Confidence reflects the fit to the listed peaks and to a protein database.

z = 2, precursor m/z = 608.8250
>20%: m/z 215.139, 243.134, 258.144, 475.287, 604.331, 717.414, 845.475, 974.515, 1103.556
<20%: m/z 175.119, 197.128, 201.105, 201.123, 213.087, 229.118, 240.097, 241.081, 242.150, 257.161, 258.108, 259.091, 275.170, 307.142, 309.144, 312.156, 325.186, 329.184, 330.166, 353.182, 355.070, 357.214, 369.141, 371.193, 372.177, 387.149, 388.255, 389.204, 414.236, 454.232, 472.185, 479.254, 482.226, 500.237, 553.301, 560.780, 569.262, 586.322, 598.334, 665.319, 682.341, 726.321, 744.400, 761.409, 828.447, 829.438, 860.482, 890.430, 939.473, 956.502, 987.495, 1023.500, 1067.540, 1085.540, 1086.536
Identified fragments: 201.123 = int(SL), 215.139 = a2, 240.097 = int(EQ-18), 241.081 = int(EE-18), 242.150 = int(QI), 243.134 = b2, 257.161 = y2-18, 258.108 = int(EQ), 258.144 = y2-17, 259.091 = int(EE), 275.170 = y2, 312.156 = int(IES-18), 329.184 = int(SLQ), 330.166 = int(IES), 353.182 = int(EQI-18), 369.141 = int(EEQ-18), 371.193 = int(EQI), 372.177 = b3, 387.149 = int(EEQ), 388.255 = y3, 414.236 = y7-18(2+), 475.287 = y4, 482.226 = b4-18, 500.237 = b4, 586.322 = y5-18, 604.331 = y5, 717.414 = y6, 828.447 = y7-17, 845.475 = y7, 956.502 = y8-18, 974.515 = y8, 1085.540 = y9-18, 1086.536 = y9-17, 1103.556 = y9
ID: LEEQIESLQK
Probability correct: 99%
Next best: none in contention
Modifications: none
Theoretical neutral mass: 1215.6347 Da
Cleavages seen: 8 of 9
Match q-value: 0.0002
Observed mass: 1215.635 Da
Termini: one end was not made by the enzyme

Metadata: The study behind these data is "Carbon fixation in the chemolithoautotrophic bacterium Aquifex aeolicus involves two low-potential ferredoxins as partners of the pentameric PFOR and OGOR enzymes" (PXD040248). The sample derives from Aquifex aeolicus. Experimental condition: strain: VF5; material: cells; medium: SME mineral medium with thiosulfate under H2/CO2; time: late exponential phase; extract: total protein extract (5% SDS), S-Trap digestion. The digesting enzyme was trypsin. Instrument: Q Exactive; fragmentation: HCD.